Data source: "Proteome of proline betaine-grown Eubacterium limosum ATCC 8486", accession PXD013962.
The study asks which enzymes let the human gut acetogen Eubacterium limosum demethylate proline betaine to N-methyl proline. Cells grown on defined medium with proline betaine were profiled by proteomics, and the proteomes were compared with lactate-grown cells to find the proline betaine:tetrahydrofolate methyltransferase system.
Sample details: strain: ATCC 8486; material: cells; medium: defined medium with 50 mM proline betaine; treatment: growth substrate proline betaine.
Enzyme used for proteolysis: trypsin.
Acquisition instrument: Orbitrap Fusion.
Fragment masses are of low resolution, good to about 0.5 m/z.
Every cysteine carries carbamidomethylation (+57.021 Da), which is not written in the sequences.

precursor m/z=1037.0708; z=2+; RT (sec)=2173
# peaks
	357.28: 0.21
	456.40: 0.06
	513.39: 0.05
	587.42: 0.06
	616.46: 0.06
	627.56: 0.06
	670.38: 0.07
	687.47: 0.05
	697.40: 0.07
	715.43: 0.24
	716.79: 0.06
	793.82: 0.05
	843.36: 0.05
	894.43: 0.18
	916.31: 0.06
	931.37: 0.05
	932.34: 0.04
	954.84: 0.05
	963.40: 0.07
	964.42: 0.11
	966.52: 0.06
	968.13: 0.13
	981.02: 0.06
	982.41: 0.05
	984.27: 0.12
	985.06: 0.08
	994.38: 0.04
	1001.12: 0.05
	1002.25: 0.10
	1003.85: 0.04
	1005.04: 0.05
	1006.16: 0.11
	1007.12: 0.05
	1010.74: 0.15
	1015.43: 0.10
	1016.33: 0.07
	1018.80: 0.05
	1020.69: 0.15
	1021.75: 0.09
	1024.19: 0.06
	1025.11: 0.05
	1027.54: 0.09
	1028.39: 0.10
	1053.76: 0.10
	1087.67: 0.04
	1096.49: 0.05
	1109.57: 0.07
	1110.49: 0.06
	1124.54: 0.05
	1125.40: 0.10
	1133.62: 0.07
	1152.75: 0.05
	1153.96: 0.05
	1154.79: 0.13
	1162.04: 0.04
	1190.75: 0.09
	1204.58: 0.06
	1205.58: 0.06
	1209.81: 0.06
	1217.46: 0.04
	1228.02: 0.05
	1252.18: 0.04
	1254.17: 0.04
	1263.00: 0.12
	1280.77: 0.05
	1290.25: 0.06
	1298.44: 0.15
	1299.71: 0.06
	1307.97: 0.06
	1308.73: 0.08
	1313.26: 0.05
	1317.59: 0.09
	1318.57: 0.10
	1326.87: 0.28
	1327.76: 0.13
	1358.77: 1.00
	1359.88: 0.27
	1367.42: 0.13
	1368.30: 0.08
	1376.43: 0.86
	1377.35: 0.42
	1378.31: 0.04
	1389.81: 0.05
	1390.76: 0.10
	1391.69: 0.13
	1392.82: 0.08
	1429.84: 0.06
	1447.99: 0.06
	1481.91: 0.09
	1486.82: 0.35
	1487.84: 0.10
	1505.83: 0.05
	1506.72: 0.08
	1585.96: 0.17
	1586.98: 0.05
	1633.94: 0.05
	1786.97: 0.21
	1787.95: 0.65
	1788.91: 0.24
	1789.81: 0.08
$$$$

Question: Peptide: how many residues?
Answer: Residues: 22.

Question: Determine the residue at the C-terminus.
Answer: K = lysine.

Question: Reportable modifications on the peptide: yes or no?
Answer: Modified: yes (oxidation on M16).

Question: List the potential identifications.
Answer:
  AFGIVVGAPAGIGVLM(+15.99)SDAALK [99%]

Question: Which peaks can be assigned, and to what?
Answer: 1358.77 (y14); 1486.82 (y16); 1359.88 (y14 M+1); 715.43 (b8); 1585.96 (y17); 1020.69 (y10); 1487.84 (y16 M+1); 1053.76 (b12); 1028.39 (prec-H2O++); 1190.75 (y12); 1021.75 (y10 M+1); 963.40 (y9); 697.40 (b8-H2O); 1133.62 (y11); 1429.84 (y15); 616.46 (a7); 1209.81 (b14); 587.42 (b6); 1586.98 (y17 M+1); 687.47 (a8)

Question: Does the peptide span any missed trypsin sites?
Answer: The peptide contains none.